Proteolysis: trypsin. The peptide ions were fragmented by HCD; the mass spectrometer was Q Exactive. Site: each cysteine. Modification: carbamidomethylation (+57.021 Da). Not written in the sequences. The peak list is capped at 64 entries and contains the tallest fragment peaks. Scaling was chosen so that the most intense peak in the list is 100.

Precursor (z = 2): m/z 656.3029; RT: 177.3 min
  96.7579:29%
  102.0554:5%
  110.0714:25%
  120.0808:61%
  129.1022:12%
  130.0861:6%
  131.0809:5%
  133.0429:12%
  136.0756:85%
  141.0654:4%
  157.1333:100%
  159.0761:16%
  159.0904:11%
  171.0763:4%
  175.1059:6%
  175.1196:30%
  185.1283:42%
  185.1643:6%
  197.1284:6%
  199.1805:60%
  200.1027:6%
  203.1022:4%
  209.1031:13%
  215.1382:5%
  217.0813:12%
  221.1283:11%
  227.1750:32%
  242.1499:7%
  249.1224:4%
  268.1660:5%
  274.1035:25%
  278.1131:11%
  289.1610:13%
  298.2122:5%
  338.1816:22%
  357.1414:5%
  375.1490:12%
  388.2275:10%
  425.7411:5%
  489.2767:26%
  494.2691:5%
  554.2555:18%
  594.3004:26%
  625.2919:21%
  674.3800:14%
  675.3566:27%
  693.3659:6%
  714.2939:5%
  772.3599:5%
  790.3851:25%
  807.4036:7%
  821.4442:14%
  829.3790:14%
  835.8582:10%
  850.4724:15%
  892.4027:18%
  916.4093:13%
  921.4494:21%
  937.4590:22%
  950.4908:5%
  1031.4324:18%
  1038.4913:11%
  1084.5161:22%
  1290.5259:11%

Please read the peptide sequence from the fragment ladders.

Taking the precursor at m/z 656.3029 with its charge of 2+, we get a neutral mass of 1310.591 Da.

y series from the C-terminal end, starting value H2O + H+ (19.018):
y1 175.1196: +156.1018 = R
y2 289.1610: +114.0414 = N
y3 388.2275: +99.0665 = V
y4 489.2767: +101.0492 = T
y5 675.3566: +186.0799 = W
y6 790.3851: +115.0285 = D
y7 937.4590: +147.0739 = F
y8 1038.4913: +101.0323 = T
From the final y ion to the full peptide (MH+): 273.11 = a gap that fits C(+57.02) + L/I, or S + W (order open)

The b ladder begins at 1.007 (a proton) and is read from the N-terminus:
b2 159.0761: +158.0688 = a gap that fits A + S, or G + T (order open)
b3 274.1035: +115.0274 = D
b4 375.1490: +101.0455 = T

These singly charged ions give only part of the sequence: [158.0688 Da]DTFDWTVNR.

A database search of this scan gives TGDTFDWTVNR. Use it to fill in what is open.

Gap 158.0688 -> TG (158.069)
Its calculated mass is 1310.589 Da, and the precursor gives 1310.591.

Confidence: firm, 99%
Identified fragments:
- 120.0808: F immonium
- 131.0809: a2
- 141.0654: b2-H2O
- 159.0761: b2
- 159.0904: W immonium
- 175.1196: y1
- 274.1035: b3
- 289.1610: y2
- 338.1816: y5²⁺
- 357.1414: b4-H2O
- 375.1490: b4
- 388.2275: y3
- 489.2767: y4
- 675.3566: y5
- 772.3599: y6-H2O
- 790.3851: y6
- 937.4590: y7
- 1038.4913: y8
Looks chimeric with: LLYNNVSNFAR (2+), giving b2 227.1750, y5 594.3004, y6 693.3659, y7 807.4036, y8 921.4494, y9 1084.5161